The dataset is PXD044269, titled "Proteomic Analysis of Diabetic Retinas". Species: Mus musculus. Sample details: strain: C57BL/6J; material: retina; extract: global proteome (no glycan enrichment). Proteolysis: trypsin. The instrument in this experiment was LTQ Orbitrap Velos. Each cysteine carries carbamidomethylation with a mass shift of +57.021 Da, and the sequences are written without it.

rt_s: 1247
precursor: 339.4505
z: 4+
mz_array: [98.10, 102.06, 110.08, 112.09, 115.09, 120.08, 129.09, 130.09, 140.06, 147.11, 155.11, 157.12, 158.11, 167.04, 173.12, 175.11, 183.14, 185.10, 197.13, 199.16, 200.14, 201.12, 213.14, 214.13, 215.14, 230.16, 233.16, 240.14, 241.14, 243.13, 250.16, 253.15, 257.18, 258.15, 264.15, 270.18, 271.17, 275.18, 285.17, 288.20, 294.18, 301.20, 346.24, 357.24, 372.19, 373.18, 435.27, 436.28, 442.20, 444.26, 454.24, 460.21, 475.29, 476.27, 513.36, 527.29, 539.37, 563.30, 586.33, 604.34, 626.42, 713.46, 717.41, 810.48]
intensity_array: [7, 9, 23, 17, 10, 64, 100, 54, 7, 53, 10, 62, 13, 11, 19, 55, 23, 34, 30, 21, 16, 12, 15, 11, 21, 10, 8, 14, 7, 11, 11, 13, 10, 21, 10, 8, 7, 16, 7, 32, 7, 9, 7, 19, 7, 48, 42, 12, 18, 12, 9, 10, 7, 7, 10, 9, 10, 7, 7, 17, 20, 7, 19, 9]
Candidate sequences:
#1 RTDSLS[-18.0106]SLRPIK: 35%
Neutral mass: 1353.773 Da
Peak identities: y4 (513.36), y4^2 (257.18), y6 (713.46), y6^2 (357.24), b2 (258.15), b3 (373.18), b4 (460.21), y1-NH3 (130.09), b2-H2O (240.14), b4-H2O (442.20), a2 (230.16), Imm-R-NH3 (112.09)